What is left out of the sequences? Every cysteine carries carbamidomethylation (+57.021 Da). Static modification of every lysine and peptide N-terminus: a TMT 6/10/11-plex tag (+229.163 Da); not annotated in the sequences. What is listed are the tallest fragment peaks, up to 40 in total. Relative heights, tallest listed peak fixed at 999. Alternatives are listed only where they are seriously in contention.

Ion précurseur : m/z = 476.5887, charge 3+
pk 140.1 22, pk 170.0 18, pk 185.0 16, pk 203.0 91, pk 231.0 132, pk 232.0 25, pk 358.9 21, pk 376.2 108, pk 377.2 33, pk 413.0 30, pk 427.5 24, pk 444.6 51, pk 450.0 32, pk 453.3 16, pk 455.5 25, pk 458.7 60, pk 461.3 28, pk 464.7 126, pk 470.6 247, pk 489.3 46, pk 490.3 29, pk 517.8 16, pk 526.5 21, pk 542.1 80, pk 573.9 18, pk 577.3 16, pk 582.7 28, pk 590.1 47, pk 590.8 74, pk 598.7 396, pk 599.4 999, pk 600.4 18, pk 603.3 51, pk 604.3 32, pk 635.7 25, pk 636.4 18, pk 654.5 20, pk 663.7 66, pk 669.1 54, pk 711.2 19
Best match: CVDIGM(ox)MK (0.55) or CVDIGMM(ox)K (0.35)
Protein's organism: Homo sapiens
Observed mass: 1426.744 Da
Peak labels under the best match:
mz,ion
376.2,y1
377.2,y1 iso1
413.0,y5²⁺

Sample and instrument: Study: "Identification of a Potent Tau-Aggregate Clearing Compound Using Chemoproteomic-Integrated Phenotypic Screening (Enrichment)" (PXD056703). In terms of species, the sample is from Homo sapiens. The proteins underwent trypsin digestion. Spectra were acquired by CID fragmentation; the instrument was Orbitrap Fusion Lumos. Fragment masses are of low resolution, good to about 0.5 m/z.